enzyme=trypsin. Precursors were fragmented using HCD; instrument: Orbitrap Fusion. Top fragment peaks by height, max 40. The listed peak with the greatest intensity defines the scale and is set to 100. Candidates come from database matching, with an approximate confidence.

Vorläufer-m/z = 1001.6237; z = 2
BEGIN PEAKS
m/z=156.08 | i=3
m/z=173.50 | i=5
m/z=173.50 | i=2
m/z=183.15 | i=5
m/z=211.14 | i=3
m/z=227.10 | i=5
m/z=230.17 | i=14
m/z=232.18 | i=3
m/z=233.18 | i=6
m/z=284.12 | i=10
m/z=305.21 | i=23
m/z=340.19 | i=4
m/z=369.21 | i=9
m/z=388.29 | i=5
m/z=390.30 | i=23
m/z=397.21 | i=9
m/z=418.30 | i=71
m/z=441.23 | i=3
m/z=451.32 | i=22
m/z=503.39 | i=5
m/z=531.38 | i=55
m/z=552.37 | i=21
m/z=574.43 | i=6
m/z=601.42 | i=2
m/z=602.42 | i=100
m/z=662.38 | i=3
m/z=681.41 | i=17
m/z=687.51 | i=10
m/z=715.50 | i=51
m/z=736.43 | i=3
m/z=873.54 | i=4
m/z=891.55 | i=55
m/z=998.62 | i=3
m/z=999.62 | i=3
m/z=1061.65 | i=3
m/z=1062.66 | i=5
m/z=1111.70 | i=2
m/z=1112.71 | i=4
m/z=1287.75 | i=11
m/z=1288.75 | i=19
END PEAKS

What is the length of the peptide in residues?
Residues: 13.

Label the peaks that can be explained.
- 451.32: y(1)
- 552.37: y(2)
- 681.41: y(3)
- 891.55: y(5)
- 1061.65: y(7)
- 1287.75: y(9)
- 418.30: b(1)
- 531.38: b(2)
- 602.42: b(3)
- 715.50: b(4)
- 998.62: b(7)
- 1111.70: b(8)
- 873.54: y(5)-H2O
- 390.30: a(1)
- 503.39: a(2)
- 574.43: a(3)
- 687.51: a(4)
- 183.15: IP-CO internal
- 211.14: IP internal
- 227.10: PE internal
- 284.12: PEG internal
- 340.19: IPE internal
- 397.21: IPEG internal
- 441.23: PIET internal
- 305.21: whole tag
- 999.62: b(7) 13C

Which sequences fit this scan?
  (+304.21)-LIAIPEGIPIETK(+304.21) (secure, 99%)

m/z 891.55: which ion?
The ion at m/z 891.55 is y(5), corresponding to the last 5 residues (PIETK), charge 1+.

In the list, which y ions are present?
y1, y2, y3, y5, y7 and y9.